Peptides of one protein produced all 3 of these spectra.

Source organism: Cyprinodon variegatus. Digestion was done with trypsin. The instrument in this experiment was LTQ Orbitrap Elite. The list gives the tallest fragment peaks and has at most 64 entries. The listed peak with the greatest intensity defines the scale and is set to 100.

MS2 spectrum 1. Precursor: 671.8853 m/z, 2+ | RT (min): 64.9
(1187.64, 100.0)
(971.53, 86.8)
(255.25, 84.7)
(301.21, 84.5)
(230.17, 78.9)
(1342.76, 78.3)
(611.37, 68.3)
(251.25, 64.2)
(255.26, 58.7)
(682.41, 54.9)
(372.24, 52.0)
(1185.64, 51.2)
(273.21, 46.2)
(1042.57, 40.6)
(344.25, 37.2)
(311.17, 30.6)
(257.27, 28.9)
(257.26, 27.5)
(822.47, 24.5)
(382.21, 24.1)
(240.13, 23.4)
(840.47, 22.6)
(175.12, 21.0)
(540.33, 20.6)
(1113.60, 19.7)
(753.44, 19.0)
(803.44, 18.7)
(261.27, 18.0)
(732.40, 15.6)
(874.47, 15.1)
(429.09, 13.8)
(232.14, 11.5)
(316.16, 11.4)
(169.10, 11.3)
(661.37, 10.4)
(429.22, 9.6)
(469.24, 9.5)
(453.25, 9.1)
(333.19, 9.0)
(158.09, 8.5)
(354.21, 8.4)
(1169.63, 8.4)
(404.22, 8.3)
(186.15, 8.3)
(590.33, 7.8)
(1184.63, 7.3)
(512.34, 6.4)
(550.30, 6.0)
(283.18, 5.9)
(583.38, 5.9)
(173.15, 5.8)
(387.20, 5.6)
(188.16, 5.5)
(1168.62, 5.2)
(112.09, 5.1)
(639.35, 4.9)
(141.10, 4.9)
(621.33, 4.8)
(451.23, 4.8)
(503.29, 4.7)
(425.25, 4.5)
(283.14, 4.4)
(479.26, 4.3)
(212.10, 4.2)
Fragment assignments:
y11	971.53
b1	301.21
tag ion	230.17
precursor	1342.76
b5	611.37
b6	682.41
b2	372.24
a1	273.21
y12	1042.57
a2	344.25
internal-APAA	311.17
b8-H2O	822.47
internal-PAAAA	382.21
internal-APA	240.13
b8	840.47
y1	175.12
b4	540.33
b7	753.44
y9	803.44
y8	732.40
y10	874.47
y2	232.14
y3-NH3	316.16
internal-AP	169.10
y7	661.37
internal-PAAAAS	469.24
y3	333.19
y1-NH3	158.09
y4	404.22
y6	590.33
a4	512.34
a5	583.38
y4-NH3	387.20
Imm-R-NH3	112.09
internal-AP-CO	141.10
y5	503.29
Sequences that fit: {"(+229.16)-AAPAAAASVATGR": "99%"}

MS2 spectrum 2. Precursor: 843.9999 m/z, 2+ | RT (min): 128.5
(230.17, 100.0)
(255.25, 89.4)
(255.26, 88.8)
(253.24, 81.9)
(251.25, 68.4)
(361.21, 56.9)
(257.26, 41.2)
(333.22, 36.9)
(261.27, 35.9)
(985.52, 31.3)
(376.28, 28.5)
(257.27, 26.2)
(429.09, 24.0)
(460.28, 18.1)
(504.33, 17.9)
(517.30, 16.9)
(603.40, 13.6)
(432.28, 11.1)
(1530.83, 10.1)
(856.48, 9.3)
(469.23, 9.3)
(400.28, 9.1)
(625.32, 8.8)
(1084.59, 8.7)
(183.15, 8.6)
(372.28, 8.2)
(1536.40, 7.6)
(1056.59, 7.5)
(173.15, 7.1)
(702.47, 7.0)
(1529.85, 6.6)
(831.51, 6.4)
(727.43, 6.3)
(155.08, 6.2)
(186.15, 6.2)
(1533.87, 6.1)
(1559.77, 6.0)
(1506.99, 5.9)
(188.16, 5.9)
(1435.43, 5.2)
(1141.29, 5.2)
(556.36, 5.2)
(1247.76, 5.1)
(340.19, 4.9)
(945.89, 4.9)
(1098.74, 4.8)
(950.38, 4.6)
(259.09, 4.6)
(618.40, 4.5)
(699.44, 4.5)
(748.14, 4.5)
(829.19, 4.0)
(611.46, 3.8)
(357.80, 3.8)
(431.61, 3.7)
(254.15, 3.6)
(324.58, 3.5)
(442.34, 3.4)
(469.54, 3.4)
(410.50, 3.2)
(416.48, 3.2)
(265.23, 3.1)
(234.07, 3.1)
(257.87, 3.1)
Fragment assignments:
tag ion	230.17
b1	361.21
a1	333.22
b7	985.52
y1	376.28
b2	460.28
y2	504.33
b3	517.30
y3	603.40
a2	432.28
b6	856.48
internal-PIEE	469.23
b8	1084.59
y4	702.47
y5	831.51
b5	727.43
internal-PIE	340.19
a5	699.44
internal-VGP	254.15
Sequences that fit: {"(+229.16)-MVGPIEEVVQK(+229.16)": "99%"}

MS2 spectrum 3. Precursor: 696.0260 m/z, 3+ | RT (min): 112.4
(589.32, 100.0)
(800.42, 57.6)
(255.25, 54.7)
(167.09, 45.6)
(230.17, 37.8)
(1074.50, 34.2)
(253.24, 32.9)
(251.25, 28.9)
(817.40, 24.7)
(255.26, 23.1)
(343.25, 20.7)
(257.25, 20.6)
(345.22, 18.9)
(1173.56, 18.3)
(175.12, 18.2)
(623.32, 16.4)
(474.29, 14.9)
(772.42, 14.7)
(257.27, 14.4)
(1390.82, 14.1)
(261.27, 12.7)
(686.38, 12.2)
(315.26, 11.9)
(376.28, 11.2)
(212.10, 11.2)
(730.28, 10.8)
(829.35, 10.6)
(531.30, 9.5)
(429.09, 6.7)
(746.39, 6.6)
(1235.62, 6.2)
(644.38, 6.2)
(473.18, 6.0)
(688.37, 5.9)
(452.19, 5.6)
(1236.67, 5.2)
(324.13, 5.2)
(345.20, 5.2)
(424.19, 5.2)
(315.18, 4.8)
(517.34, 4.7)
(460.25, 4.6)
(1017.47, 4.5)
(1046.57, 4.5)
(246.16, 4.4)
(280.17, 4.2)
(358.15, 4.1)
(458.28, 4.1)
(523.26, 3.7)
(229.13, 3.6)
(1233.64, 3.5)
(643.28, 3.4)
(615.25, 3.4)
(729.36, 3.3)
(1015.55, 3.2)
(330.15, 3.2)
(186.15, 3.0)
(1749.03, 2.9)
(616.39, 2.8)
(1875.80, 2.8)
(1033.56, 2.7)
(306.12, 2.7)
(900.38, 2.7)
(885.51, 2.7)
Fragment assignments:
b3	589.32
b5	800.42
tag ion	230.17
y9	1074.50
y6	817.40
b1	343.25
y3	345.22
y10	1173.56
y1	175.12
y5	623.32
b2	474.29
a5	772.42
b4	686.38
a1	315.26
internal-PN	212.10
internal-H(+57.02)YD	473.18
internal-GAEH(+57.02)	452.19
internal-EH(+57.02)	324.13
y4	460.25
y8	1017.47
y2	246.16
internal-H(+57.02)Y	358.15
y2-NH3	229.13
internal-H(+57.02)Y-CO	330.15
internal-EH(+57.02)-H2O	306.12
Sequences that fit: {"(+229.16)-IMDPNIVGAEH(+57.02)YDVAR": "90%"}

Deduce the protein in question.
ATP synthase subunit beta (A0A3Q2CPA7).

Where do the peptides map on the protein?
AAPAAAASVATGR (40-52), IMDPNIVGAEHYDVAR (397-412), MVGPIEEVVQK (499-509).

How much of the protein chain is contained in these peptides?
The covered part amounts to 40 of 518 residues (8%).